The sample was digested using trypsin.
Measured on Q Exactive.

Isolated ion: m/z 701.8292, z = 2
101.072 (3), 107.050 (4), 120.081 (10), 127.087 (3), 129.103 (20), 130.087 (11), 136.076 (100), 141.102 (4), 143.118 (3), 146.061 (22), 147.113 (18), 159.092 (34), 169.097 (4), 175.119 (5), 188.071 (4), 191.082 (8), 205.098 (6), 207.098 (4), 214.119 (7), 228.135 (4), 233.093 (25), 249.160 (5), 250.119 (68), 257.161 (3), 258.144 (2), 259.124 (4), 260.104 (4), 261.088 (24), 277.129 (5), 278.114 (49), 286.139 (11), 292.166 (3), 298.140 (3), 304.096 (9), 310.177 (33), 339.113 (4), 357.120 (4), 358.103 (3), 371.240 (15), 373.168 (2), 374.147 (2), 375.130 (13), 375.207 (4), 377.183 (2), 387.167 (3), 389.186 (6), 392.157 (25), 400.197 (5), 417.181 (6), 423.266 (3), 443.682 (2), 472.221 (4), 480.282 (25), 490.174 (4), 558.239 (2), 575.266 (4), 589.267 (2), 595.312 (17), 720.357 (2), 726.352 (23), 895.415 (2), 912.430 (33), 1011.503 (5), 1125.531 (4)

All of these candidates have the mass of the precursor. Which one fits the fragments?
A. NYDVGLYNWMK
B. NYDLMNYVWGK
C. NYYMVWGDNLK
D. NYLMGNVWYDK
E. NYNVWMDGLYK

Candidate E. Compare the matched b and y ions: 3 for A, 3 for B, 3 for C, 3 for D and 10 for E.

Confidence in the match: 0.99
Fragment assignments: 136.076 (imm. Y); 250.119 (a2); 278.114 (b2); 159.092 (imm. W); 912.430 (y7); 310.177 (y2); 480.282 (y4); 392.157 (b3); 261.088 (b2-NH3); 726.352 (y6); 129.103 (y1-H2O); 147.113 (y1); 595.312 (y5); 375.130 (b3-NH3); 286.139 (int DGL); 130.087 (y1-NH3); 304.096 (int MDG); 214.119 (int NV); 417.181 (int MDGL); 1011.503 (y8); 400.197 (int NVW); 260.104 (b2-H2O); 490.174 (int WMDG); 292.166 (y2-H2O); 423.266 (y3); 377.183 (int YNV); 374.147 (b3-H2O)